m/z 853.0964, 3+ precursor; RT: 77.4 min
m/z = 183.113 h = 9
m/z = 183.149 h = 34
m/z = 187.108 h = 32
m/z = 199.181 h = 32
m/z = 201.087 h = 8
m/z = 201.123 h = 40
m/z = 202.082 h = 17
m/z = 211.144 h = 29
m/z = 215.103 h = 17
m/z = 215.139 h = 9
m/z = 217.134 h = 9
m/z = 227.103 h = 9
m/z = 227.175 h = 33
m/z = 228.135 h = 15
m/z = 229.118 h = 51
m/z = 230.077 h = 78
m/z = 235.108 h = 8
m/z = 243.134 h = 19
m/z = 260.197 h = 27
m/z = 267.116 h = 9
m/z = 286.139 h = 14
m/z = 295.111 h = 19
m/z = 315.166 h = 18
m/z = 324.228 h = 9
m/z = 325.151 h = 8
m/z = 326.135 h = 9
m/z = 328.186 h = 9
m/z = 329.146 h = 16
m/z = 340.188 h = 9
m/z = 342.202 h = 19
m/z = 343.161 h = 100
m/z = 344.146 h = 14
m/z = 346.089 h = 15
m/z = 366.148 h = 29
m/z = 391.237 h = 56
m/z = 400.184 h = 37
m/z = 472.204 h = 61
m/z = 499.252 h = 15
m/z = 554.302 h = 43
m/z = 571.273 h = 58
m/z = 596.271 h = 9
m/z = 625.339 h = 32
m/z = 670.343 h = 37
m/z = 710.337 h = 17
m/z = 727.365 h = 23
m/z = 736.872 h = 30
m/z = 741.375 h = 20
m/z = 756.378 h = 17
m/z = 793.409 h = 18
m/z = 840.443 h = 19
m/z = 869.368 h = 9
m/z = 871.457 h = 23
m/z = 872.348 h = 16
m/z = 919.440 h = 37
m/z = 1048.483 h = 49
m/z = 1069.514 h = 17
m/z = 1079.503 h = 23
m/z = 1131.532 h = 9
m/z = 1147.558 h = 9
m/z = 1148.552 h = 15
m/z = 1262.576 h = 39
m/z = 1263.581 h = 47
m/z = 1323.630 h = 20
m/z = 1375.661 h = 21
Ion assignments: y2 = 260.197; y3 = 391.237; y4 = 554.302; y5 = 625.339; y6 = 756.378; y7 = 919.440; y8 = 1048.483; y9 = 1147.558; y10 = 1262.576; y11 = 1375.661; b2 = 230.077; b3 = 343.161; b4 = 472.204; b5 = 571.273; b6 = 670.343; b7 = 727.365; b8 = 840.443; b10 = 1069.514; b3-H2O = 325.151; b3-NH3 = 326.135; b7-NH3 = 710.337; a2 = 202.082; a3 = 315.166; DV-CO internal = 187.108; LI-CO internal = 199.181; DI-CO internal = 201.123; DV internal = 215.103; IE-CO internal = 215.139; LI internal = 227.175; IN internal = 228.135; DI internal = 229.118; AY internal = 235.108; IE internal = 243.134; YM-CO internal = 267.116; YM internal = 295.111; EVV internal = 328.186; IEV internal = 342.202; DVE internal = 344.146; YMA internal = 366.148; GIND internal = 400.184; y10+i = 1263.581
Possible peptides:
1. NDIEVVGINDLIDVEYMAYMLK, probability 0.90
Formula: C114H181N25O37S2; Calculated mass: 2556.2492 Da; Precursor error: +7.1 ppm; Intensity explained: 77%; Bonds covered: 18 of 21; Protein's organism: Aliivibrio salmonicida

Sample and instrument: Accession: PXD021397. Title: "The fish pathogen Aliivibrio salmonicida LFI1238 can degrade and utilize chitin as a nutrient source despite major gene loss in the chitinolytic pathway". Species: Aliivibrio salmonicida LFI1238. Conditions of this sample: strain: LFI1238; medium: minimal medium with 1% beta-chitin as sole carbon source; time: mid-exponential phase. Protease: trypsin. Acquisition details: instrument Q Exactive, fragmentation HCD.